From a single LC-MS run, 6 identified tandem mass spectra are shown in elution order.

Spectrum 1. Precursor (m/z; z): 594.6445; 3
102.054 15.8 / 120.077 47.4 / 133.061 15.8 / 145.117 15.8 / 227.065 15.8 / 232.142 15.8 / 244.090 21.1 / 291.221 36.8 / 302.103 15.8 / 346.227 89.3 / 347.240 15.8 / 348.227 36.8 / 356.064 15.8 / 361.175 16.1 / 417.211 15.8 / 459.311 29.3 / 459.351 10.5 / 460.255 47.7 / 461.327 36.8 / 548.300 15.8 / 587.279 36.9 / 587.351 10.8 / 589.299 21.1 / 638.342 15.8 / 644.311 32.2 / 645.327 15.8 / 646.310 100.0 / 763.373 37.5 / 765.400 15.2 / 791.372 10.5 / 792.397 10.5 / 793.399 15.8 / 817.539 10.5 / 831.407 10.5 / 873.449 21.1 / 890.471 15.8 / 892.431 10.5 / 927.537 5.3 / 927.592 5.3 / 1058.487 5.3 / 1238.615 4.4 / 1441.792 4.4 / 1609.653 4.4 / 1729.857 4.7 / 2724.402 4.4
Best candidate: [+144.1021]-SEVEGFVGEDQLGK[+144.1021], probability 0.99
Formula: C72[13C]6H124N18[15N]2O27
Explained intensity: 44%
Organism: Corchorus olitorius
Precursor neutral mass: 1780.912 Da
Residues the ladder does not order: G8-Q11
Peak assignments: 291.221: y(1), 348.227: y(2), 461.327: y(3), 890.471: y(7), 232.142: b(1), 361.175: b(2), 460.255: b(3), 589.299: b(4), 646.310: b(5), 793.399: b(6), 892.431: b(7), 873.449: y(7)-17, 765.400: a(6), 302.103: internal GED, 102.054: immonium E

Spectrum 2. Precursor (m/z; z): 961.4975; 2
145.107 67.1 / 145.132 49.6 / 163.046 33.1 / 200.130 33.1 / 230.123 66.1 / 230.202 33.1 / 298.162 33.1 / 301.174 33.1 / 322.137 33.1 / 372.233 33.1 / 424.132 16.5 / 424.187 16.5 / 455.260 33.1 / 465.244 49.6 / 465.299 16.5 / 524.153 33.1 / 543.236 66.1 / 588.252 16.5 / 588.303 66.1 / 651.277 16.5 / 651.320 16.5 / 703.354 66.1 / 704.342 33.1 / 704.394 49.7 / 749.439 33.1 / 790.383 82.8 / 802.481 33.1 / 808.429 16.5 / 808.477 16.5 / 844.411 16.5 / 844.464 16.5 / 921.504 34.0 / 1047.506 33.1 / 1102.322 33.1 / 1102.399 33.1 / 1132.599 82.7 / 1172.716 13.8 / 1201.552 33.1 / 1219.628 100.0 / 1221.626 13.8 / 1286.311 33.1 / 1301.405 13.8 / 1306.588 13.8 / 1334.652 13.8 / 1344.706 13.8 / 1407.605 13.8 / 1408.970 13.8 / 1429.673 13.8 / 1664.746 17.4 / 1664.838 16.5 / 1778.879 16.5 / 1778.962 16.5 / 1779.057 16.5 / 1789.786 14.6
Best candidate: [+144.1021]-LNTDDSPNIATQYGIR, probability 0.90
Formula: C79[13C]3H132N23[15N]O29
Explained intensity: 24%
Organism: Corchorus olitorius
Precursor neutral mass: 1920.980 Da
Residues the ladder does not order: L1-N2, T3-D4, P7-N8, A10-R16
Peak assignments: 808.429: y(7), 921.504: y(8), 1132.599: y(10), 1219.628: y(11), 1334.652: y(12), 372.233: b(2), 588.303: b(4), 145.107: intact tag

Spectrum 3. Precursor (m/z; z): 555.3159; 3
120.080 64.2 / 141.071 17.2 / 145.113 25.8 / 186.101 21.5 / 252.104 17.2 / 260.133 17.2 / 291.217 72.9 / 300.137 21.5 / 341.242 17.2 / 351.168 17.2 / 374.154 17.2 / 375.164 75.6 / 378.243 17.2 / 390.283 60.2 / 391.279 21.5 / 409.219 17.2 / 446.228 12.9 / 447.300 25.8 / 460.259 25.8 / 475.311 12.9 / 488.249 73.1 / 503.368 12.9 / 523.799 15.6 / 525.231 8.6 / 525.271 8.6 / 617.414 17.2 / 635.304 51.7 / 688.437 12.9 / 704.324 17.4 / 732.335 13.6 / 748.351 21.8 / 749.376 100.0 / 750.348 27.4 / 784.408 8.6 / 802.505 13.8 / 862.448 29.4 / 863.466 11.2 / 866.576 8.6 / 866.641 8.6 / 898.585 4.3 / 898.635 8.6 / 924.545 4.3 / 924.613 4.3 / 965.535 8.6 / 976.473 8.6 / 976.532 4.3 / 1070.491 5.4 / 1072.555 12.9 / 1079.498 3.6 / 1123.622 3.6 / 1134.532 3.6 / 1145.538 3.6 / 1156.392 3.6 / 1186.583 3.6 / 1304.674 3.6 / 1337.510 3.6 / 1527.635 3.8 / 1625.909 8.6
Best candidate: [+144.1021]-DDLFNINANIVK[+144.1021], probability 0.99
Formula: C69[13C]6H122N18[15N]2O22
Explained intensity: 64%
Organism: Corchorus olitorius
Precursor neutral mass: 1662.926 Da
Residues the ladder does not order: none
Peak assignments: 291.217: y(1), 390.283: y(2), 503.368: y(3), 617.414: y(4), 688.437: y(5), 802.505: y(6), 260.133: b(1), 375.164: b(2), 488.249: b(3), 635.304: b(4), 749.376: b(5), 862.448: b(6), 976.473: b(7), 732.335: b(5)-17, 460.259: a(3), 300.137: internal NAN, 120.080: immonium F, 145.113: intact tag, 391.279: y(2) isotope, 863.466: b(6) isotope

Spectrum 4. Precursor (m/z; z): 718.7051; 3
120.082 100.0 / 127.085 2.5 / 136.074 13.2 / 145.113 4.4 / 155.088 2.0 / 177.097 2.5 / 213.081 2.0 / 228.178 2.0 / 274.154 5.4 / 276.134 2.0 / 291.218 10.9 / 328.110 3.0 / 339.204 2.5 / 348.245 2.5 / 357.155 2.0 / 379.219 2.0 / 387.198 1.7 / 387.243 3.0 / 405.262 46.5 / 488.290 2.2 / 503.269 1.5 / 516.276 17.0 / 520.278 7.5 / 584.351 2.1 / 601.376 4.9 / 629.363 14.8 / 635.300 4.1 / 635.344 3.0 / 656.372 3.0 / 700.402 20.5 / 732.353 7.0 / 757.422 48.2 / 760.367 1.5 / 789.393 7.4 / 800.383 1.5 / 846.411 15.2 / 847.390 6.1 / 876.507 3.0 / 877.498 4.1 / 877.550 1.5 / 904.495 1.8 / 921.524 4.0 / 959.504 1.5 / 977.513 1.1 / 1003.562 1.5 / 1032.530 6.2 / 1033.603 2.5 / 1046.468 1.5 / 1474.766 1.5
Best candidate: [+144.1021]-ELELAGFQYLGGPDDGGK[+144.1021], probability 0.99
Formula: C91[13C]6H148N22[15N]2O31
Explained intensity: 87%
Precursor neutral mass: 2153.093 Da
Residues the ladder does not order: none
Peak assignments: 291.218: y(1), 348.245: y(2), 405.262: y(3), 520.278: y(4), 635.300: y(5), 732.353: y(6), 789.393: y(7), 846.411: y(8), 959.504: y(9), 274.154: b(1), 387.243: b(2), 516.276: b(3), 629.363: b(4), 700.402: b(5), 757.422: b(6), 904.495: b(7), 1032.530: b(8), 503.269: y(4)-17, 488.290: a(3), 601.376: a(4), 876.507: a(7), 276.134: internal FQ, 328.110: internal PDD, 120.082: immonium F, 136.074: immonium Y, 145.113: intact tag

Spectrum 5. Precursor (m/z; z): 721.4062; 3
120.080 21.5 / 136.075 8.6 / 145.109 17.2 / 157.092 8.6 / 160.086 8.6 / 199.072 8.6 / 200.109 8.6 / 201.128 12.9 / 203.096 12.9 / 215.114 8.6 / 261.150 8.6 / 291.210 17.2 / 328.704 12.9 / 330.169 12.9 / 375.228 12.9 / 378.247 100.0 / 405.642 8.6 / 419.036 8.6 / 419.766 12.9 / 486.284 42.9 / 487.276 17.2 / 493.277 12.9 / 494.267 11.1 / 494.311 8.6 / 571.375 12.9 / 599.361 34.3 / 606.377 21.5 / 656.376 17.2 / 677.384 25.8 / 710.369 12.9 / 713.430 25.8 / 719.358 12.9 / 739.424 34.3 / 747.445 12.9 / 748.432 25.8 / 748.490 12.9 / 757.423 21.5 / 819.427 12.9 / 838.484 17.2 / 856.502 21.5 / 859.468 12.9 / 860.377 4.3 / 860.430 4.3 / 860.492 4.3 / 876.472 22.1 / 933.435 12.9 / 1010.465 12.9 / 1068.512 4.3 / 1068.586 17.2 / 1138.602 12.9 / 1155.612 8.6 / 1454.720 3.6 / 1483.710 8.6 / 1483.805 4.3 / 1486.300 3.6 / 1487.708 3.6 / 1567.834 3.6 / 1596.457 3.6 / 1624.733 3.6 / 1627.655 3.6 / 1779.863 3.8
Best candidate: [+144.1021]-VNQIGTVTESIQAALDSK[+144.1021], probability 0.99
Formula: C87[13C]6H160N24[15N]2O32
Explained intensity: 56%
Organism: Corchorus olitorius
Precursor neutral mass: 2161.197 Da
Residues the ladder does not order: V1-Q3, T8-I11
Peak assignments: 291.210: y(1), 378.247: y(2), 493.277: y(3), 606.377: y(4), 677.384: y(5), 748.432: y(6), 876.472: y(7), 486.284: b(3), 599.361: b(4), 656.376: b(5), 757.423: b(6), 856.502: b(7), 859.468: y(7)-17, 739.424: b(6)-18, 838.484: b(7)-18, 1068.586: b(9)-18, 1155.612: b(10)-18, 571.375: a(4), 330.169: internal VTE, 145.109: intact tag

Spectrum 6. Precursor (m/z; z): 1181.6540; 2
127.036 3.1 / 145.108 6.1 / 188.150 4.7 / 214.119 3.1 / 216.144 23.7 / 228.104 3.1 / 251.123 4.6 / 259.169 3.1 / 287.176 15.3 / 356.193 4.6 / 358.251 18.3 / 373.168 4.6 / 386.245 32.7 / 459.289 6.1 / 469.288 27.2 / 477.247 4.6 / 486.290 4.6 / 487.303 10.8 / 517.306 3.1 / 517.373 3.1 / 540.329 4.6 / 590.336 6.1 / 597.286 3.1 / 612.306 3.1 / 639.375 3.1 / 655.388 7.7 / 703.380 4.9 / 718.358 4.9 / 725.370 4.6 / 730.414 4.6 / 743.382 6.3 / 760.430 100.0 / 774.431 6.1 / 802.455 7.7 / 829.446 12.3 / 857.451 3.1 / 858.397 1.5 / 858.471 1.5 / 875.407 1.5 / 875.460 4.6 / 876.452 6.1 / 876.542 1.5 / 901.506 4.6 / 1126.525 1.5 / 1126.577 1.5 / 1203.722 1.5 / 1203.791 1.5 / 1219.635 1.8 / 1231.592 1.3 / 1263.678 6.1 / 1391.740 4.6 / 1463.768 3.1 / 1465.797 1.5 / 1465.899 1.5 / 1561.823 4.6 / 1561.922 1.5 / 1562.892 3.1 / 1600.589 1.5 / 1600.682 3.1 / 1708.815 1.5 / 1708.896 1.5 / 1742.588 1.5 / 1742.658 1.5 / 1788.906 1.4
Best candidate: [+144.1021]-AAVTPAFVAQFAGLNGLGLSSAR, probability 0.90
Formula: C104[13C]3H172N29[15N]O30
Explained intensity: 64%
Organism: Corchorus olitorius
Precursor neutral mass: 2361.293 Da
Residues the ladder does not order: P5-A6, A9-N15, G16-L17, G18-R23
Peak assignments: 590.336: y(6), 760.430: y(8), 216.144: b(1), 287.176: b(2), 386.245: b(3), 487.303: b(4), 655.388: b(6), 802.455: b(7), 901.506: b(8), 743.382: y(8)-17, 857.451: y(9)-17, 469.288: b(4)-18, 188.150: a(1), 358.251: a(3), 356.193: internal AGLN, 145.108: intact tag

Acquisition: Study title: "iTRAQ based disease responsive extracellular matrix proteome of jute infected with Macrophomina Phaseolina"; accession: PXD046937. Species sampled: Corchorus olitorius. The study asks how the extracellular matrix (cell wall) proteome of jute seedlings changes over time after infection with the stem rot fungus Macrophomina phaseolina. An uninfected control and samples taken at 24, 48 and 96 hours post infection were labelled with iTRAQ 4-plex, pooled, split by SCX into eight fractions and analysed by LC-MS/MS, with four biological replicates described. Recorded for this sample: run type: fraction series; material: seedling extracellular matrix; extract: CaCl2-extracted cell wall proteins; itraq mix: uninfected control (114), Macrophomina phaseolina infected 24 h (115), 48 h (116), 96 h (117); fraction: SCX fraction 7. Cleaved with trypsin. Spectra were acquired on TripleTOF 6600.